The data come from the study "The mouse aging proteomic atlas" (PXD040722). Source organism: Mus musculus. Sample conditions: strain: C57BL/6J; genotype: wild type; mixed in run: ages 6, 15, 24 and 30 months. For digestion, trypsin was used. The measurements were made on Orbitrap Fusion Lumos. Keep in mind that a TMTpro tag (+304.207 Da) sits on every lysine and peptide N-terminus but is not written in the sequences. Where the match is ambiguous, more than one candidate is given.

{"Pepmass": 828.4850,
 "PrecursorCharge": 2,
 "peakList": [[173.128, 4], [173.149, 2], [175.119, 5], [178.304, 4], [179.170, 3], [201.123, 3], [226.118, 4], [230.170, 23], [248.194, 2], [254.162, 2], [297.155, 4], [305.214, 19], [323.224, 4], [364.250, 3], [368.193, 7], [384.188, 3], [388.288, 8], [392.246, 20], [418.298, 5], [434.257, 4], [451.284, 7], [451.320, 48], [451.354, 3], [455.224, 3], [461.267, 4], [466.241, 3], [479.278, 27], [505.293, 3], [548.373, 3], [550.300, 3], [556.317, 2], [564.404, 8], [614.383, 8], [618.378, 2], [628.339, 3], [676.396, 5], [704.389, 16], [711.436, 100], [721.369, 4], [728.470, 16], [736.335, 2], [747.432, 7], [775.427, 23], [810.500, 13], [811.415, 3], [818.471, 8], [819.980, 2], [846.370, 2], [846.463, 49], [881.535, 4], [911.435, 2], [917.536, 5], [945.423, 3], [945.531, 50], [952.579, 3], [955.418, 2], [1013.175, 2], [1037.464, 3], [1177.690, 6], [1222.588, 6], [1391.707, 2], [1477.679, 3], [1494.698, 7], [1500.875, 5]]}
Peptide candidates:
- SSPQAAVPYK	0.99
Mods: only the fixed ones; Theoretical neutral mass: 1654.9540 Da; Error: +0.9 ppm; Backbone bonds with an ion: 8 of 9; Source protein: Activity-dependent neuroprotector homeobox protein (Adnp, Q9Z103); Protein's organism: Mus musculus; Residues whose order the peaks leave open: P3-Q4
Ions assigned:
451.320 → y1
614.383 → y2
711.436 → y3
810.500 → y4
881.535 → y5
952.579 → y6
1177.690 → y8
392.246 → b1
479.278 → b2
704.389 → b4
775.427 → b5
846.463 → b6
945.531 → b7
461.267 → b2-H2O
364.250 → a1
451.284 → a2
676.396 → a4
747.432 → a5
818.471 → a6
917.536 → a7
226.118 → int. PQ
297.155 → int. PQA
368.193 → int. PQAA
384.188 → int. SPQA
305.214 → intact tag